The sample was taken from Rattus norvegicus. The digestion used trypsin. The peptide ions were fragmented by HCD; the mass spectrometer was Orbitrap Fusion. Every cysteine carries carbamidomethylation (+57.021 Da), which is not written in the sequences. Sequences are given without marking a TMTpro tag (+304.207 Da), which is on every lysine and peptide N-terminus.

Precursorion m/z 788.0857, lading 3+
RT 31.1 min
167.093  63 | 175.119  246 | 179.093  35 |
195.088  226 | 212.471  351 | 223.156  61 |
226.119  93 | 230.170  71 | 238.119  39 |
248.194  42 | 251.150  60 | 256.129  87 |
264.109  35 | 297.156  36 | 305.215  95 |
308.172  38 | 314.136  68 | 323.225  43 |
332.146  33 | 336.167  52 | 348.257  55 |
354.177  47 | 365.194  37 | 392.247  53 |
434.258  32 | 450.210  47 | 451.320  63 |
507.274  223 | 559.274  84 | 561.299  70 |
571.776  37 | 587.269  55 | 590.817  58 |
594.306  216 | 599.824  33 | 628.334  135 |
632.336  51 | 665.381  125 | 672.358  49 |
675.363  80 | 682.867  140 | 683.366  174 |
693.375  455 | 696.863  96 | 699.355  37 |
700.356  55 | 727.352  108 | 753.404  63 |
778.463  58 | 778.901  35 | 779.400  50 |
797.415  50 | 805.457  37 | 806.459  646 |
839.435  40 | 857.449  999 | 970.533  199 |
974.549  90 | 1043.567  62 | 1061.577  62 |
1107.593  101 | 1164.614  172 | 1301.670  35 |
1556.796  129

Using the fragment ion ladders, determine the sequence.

The precursor ion at m/z 788.0857 carries charge 3+, so its neutral mass is 2361.235 Da.

From a start of water plus a proton (19.018), the y ions read from the C-terminal end:
y1 175.119: +156.101 = R
y? 561.299: +386.180 = a gap, left open
y? 632.336: +71.037 = A
y? 857.449: +225.113 = a mass that would fit P + Q
y? 970.533: +113.084 = L/I
y? 1107.593: +137.060 = H
y? 1164.614: +57.021 = G
y? 1301.670: +137.056 = H
y? 1556.796: +255.126 = a gap, left open
Spacing between the final y ion and MH+: 805.45 = a gap, left open

Reading the b ions from the N-terminus, with a proton (1.007) as the start:
b1 392.247: +391.240 = S with the terminal +304.21
b2 507.274: +115.027 = D
b3 594.306: +87.032 = S
b4 693.375: +99.069 = V
b5 806.459: +113.084 = L/I
b7 974.549: +168.090 = a mass that would fit A + P
b8 1061.577: +87.028 = S

So far the sequence reads SDSVL[gap 168.090]SHGHL[gap 225.113]A[gap 386.180]R, with masses in place of the unread parts. L = Leu or Ile.

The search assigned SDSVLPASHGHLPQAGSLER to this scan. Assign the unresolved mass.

- PA: calculated 168.090, observed 168.090
- PQ: calculated 225.111, observed 225.113
- GSLE: calculated 386.180, observed 386.180
The whole peptide comes to 2361.236 Da, against 2361.235 measured.

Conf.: very high
Explained peaks: 167.093 is internal HG-CO, 175.119 is y1, 195.088 is internal HG, 223.156 is internal HL-CO, 226.119 is internal PQ, 238.119 is internal PAS-H2O, 251.150 is internal HL, 256.129 is internal PAS, 297.156 is internal PQA, 305.215 is cleaved tag, 308.172 is internal GHL, 332.146 is internal HGH, 354.177 is internal PQAG, 392.247 is b1, 450.210 is internal PASHG, 507.274 is b2, 561.299 is y5, 587.269 is internal PASHGH, 590.817 is b9-H2O++, 594.306 is b3, 599.824 is b9++, 628.334 is b10++, 632.336 is y6, 665.381 is a4, 675.363 is b4-H2O, 693.375 is b4, 696.863 is b11++, 753.404 is b12++, 778.463 is a5, 778.901 is y15++, 779.400 is y15++ isotope, 806.459 is b5, 839.435 is y8-H2O, 857.449 is y8, 970.533 is y9, 974.549 is b7, 1043.567 is b8-H2O, 1061.577 is b8, 1107.593 is y10, 1164.614 is y11, 1301.670 is y12, 1556.796 is y15